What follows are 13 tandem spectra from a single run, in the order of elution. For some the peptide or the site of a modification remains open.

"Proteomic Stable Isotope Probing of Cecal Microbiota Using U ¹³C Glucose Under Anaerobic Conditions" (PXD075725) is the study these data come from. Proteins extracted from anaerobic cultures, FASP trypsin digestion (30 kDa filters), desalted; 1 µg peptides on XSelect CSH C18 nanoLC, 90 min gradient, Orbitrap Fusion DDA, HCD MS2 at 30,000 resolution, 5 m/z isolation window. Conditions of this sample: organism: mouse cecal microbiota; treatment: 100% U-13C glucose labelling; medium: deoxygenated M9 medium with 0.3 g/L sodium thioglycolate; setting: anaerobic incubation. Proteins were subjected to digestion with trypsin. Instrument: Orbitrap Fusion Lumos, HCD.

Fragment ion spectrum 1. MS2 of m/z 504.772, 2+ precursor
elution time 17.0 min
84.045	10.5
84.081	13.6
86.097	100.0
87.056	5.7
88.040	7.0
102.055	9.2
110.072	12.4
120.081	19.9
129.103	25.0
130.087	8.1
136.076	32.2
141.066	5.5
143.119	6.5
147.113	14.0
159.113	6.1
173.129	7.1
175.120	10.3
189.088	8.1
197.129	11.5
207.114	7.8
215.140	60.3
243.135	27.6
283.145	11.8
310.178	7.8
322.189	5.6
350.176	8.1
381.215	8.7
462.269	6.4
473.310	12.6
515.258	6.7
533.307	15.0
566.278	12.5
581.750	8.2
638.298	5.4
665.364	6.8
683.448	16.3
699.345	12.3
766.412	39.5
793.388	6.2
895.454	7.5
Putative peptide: LETGNIAYK - almost certain, 99%
Mods: none
Chemical formula: C45H73N11O15
Monoisotopic mass: 1007.5288 Da
Matched peaks: immonium E-H2O = 84.045; immonium K-NH3 = 84.081; immonium L/I = 86.097; immonium N = 87.056; immonium E = 102.055; y1-H2O = 129.103; y1-NH3 = 130.087; immonium Y = 136.076; y1 = 147.113; a2 = 215.140; b2 = 243.135; y2 = 310.178; y3 = 381.215; y6 = 665.364; y7 = 766.412; y8 = 895.454

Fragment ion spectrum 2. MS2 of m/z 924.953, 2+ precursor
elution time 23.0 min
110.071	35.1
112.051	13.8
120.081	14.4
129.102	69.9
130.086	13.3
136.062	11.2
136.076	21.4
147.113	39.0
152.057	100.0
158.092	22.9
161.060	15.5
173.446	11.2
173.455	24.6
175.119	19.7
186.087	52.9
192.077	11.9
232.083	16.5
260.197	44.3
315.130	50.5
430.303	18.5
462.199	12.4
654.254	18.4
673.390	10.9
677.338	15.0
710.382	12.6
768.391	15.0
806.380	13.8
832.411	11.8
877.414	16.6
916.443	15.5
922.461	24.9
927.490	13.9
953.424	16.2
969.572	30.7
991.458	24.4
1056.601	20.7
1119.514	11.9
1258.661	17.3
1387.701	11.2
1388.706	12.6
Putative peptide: no peptide assigned

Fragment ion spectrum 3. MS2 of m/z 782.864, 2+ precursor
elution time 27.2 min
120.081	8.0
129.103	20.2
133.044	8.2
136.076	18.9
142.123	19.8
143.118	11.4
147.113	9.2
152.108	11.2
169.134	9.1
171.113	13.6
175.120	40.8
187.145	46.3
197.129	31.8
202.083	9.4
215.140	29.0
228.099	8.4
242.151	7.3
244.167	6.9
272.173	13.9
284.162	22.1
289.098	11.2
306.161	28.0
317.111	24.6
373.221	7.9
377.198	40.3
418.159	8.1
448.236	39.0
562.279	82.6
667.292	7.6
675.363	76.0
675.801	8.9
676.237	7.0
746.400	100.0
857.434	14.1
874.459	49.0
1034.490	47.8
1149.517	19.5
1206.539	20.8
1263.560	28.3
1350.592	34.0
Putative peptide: LTSGGDC[+57.0215]QALNAAMR - almost certain, 99%
Mods: carbamidomethylation on C7
Chemical formula: C61H105N21O23S2
Monoisotopic mass: 1563.7134 Da
Matched peaks: immonium C(cam) = 133.044; y1 = 175.120; a2 = 187.145; b2-H2O = 197.129; internal SGG = 202.083; b2 = 215.140; b3-H2O = 284.162; internal C[+57.0215]Q = 289.098; y2 = 306.161; internal SGGD = 317.111; y3 = 377.198; y4 = 448.236; y5 = 562.279; y13-NH3++ = 667.292; y6 = 675.363; y13++ = 675.801; y7 = 746.400; y8-NH3 = 857.434; y8 = 874.459; y9 = 1034.490; y10 = 1149.517; y11 = 1206.539; y12 = 1263.560; y13 = 1350.592

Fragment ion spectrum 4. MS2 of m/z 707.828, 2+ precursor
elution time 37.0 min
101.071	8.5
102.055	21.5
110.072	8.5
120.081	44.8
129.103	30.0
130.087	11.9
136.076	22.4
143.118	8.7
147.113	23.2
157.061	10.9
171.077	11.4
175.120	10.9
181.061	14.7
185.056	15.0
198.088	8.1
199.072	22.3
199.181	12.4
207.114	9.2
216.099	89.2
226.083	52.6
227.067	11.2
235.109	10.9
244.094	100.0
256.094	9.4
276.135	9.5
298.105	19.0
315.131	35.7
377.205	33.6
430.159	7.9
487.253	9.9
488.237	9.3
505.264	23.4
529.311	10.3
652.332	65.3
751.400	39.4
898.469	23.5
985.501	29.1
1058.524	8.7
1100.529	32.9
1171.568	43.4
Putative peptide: unidentified

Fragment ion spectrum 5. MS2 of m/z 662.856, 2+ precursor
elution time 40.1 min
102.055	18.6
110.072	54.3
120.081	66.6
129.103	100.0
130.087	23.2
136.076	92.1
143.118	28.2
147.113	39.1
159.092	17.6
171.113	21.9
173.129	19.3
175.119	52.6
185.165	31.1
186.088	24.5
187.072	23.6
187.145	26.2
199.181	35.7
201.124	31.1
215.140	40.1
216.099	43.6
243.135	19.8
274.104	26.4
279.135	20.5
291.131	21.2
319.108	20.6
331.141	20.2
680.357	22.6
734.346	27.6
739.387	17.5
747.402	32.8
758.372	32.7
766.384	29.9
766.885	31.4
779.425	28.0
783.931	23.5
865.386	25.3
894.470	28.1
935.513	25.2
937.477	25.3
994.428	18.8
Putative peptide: ALIHNMVVGVSQG - more likely than not, 80%
Matched peaks: immonium H = 110.072; y2-H2O = 186.088; y2-NH3 = 187.072; y3-NH3 = 274.104; y3 = 291.131; b6 = 680.357; y8-H2O = 758.372; b7 = 779.425; b9 = 935.513

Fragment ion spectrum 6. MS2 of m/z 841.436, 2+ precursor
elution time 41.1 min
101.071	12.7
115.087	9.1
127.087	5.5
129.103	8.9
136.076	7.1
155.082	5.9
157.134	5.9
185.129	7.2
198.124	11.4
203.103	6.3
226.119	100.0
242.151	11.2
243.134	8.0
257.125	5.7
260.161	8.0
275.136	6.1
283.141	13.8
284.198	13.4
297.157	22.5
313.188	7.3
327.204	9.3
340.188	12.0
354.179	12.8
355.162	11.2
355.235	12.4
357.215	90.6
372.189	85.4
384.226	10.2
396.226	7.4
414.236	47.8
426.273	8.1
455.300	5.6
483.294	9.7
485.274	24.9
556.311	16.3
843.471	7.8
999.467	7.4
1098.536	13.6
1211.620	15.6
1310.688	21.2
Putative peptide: LQHSSQFGNVLVPQAG - highly likely, 90%
Mods: none
Chemical formula: C74H116N22O23
Monoisotopic mass: 1680.8584 Da
Matched peaks: immonium Q = 101.071; b2 = 242.151; y3-H2O = 257.125; y3 = 275.136; internal PQA = 297.157; internal NVL = 327.204; y4-H2O = 354.179; y4-NH3 = 355.162; y4 = 372.189; internal GNVL = 384.226; internal VPQA = 396.226; internal NVLV = 426.273; b9 = 999.467; b10 = 1098.536; b11 = 1211.620; b12 = 1310.688

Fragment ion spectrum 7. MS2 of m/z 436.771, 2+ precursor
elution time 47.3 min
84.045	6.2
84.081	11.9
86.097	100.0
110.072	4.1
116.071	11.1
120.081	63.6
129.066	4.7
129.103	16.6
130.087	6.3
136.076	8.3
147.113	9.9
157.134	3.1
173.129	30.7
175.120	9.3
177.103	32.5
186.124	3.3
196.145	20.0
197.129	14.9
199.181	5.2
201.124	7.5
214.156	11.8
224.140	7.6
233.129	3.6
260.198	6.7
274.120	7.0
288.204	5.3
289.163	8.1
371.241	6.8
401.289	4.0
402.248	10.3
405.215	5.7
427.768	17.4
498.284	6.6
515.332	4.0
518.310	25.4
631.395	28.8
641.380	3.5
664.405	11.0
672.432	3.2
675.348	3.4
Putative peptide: QIIFRVP - about even, 45%; alternatively QLIFRVP - about even, 45%
Matched peaks (first sequence): immonium Q-NH3 = 84.045; immonium L/I = 86.097; y1 = 116.071; immonium F = 120.081; y2-H2O = 197.129; a2 = 214.156; b2-H2O = 224.140; y3 = 371.241; prec-H2O++ = 427.768; y4 = 518.310; y5 = 631.395; b5-NH3 = 641.380

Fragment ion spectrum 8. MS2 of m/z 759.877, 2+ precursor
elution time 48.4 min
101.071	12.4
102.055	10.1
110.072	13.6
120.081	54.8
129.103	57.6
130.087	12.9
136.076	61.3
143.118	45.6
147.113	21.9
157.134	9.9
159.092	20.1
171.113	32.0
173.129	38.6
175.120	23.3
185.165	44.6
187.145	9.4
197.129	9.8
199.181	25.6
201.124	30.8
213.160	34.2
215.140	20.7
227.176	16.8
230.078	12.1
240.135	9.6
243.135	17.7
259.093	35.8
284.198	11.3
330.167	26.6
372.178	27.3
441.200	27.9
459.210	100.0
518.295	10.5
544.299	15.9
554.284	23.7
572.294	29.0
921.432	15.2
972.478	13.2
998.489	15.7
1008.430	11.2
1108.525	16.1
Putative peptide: LVVAQYDFGSEYK - about even, 40%
Matched peaks: immonium Q = 101.071; immonium E = 102.055; immonium F = 120.081; y1-H2O = 129.103; y1-NH3 = 130.087; immonium Y = 136.076; y1 = 147.113; a2 = 185.165; b2 = 213.160; y8 = 1008.430

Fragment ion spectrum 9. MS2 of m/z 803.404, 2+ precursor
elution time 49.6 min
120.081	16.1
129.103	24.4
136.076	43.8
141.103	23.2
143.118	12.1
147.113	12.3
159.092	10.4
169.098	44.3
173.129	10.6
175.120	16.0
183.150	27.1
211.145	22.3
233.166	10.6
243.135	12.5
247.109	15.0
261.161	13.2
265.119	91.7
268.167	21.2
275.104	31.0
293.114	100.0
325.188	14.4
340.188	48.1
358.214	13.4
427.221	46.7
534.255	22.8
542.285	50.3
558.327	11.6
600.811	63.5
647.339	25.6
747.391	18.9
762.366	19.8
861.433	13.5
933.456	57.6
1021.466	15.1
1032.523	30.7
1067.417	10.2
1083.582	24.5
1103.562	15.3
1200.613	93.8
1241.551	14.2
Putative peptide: EYIPAVGEGIEE[+14.0157]ASK - about even, 40%; alternatively EYIPAVGEGIE[+14.0157]EASK - about even, 40%
Matched peaks (first sequence): y1-H2O = 129.103; immonium Y = 136.076; internal PA-CO = 141.103; y1 = 147.113; internal PA = 169.098; internal IP-CO = 183.150; internal IP = 211.145; internal IE = 243.135; a2 = 265.119; internal PAV = 268.167; b2-H2O = 275.104; b2 = 293.114; internal PAVG = 325.188; y12++ = 600.811; y7 = 747.391; y9 = 933.456; y10 = 1032.523; y11 = 1103.562; y12 = 1200.613

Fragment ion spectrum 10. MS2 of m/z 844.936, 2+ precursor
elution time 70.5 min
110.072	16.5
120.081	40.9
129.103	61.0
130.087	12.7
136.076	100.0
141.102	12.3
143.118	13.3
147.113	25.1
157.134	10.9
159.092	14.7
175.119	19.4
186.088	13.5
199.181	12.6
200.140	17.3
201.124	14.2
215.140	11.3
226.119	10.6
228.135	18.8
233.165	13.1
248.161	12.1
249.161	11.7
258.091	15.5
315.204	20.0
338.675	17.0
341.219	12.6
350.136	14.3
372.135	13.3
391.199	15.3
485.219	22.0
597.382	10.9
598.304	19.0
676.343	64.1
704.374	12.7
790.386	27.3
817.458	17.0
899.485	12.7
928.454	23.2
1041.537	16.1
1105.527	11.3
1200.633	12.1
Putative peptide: IGIGSGYLFETTFQR - more likely than not, 70%
Matched peaks: immonium F = 120.081; immonium Y = 136.076; a2 = 143.118; y1 = 175.119; internal GIG = 228.135; b4 = 341.219; y7 = 928.454; y8 = 1041.537

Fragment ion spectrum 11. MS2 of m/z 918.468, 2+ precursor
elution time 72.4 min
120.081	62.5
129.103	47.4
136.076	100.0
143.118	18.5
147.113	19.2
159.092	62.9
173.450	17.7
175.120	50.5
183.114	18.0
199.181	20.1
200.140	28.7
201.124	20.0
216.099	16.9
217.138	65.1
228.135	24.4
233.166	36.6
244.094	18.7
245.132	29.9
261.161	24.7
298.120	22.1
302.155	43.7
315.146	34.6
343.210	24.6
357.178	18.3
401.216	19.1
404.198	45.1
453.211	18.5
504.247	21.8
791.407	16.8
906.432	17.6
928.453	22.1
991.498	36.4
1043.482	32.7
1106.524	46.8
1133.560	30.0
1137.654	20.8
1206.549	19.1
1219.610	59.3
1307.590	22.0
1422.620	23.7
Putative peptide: FLENIIDGYSNLNPAR - highly likely, 90%
Mods: none
Chemical formula: C82H126N22O26
Monoisotopic mass: 1834.9214 Da
Matched peaks: immonium F = 120.081; immonium Y = 136.076; y1 = 175.120; a2 = 233.166; b2 = 261.161; y3 = 343.210; internal LEN = 357.178; b4 = 504.247; y9 = 991.498; y10 = 1106.524; y11 = 1219.610

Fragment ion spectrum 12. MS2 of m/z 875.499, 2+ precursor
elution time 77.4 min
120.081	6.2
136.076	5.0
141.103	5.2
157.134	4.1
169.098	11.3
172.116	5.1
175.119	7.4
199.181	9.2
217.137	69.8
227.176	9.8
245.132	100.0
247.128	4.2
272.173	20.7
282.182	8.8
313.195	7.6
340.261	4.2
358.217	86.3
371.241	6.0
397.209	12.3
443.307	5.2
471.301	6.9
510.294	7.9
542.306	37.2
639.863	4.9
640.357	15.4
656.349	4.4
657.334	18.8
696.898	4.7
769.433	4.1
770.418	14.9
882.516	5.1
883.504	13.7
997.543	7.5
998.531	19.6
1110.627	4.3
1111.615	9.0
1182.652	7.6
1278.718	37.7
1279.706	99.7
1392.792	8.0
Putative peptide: MIILPAIDILN[+0.9840]GNPVR - almost certain, 98%
Mods: deamidation on N11
Chemical formula: C79H136N20O22S
Monoisotopic mass: 1748.9859 Da
Matched peaks: internal PA-CO = 141.103; internal PA = 169.098; y1 = 175.119; internal II-CO = 199.181; a2 = 217.137; internal II = 227.176; b2 = 245.132; internal LPA = 282.182; internal IIL = 340.261; b3 = 358.217; y3 = 371.241; internal PAID = 397.209; a4 = 443.307; b4 = 471.301; internal PAIDI = 510.294; y5 = 542.306; y12++ = 640.357; y6 = 657.334; y13++ = 696.898; y7 = 770.418; y8 = 883.504; y9 = 998.531; y10 = 1111.615; y11 = 1182.652; y12 = 1279.706; y13 = 1392.792

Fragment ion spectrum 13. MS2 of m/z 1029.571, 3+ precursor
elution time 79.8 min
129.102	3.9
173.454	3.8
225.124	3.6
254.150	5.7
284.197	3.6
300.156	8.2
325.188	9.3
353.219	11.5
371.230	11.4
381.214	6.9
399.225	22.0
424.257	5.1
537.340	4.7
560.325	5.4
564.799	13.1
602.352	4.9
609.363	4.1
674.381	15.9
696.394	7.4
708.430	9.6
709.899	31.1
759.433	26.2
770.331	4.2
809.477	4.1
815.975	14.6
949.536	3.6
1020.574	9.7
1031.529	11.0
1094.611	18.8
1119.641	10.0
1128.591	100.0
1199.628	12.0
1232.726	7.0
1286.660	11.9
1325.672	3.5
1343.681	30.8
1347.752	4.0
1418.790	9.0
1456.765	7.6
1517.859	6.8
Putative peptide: LVGEC[+57.0215]NISNLIAAVIVALRLGM[+15.9949]SEEKIR at M+2 - highly likely, 90%
Mods: carbamidomethylation on C5 and oxidation on M22
Chemical formula: C133H234N38O41S2
Monoisotopic mass: 3083.6835 Da
Matched peaks: internal AVI = 284.197; a4 = 371.230; y6++ = 381.214; b4 = 399.225; y12++ = 709.899; y13++ = 759.433; y14++ = 815.975; y11 = 1347.752; y12 = 1418.790; y13 = 1517.859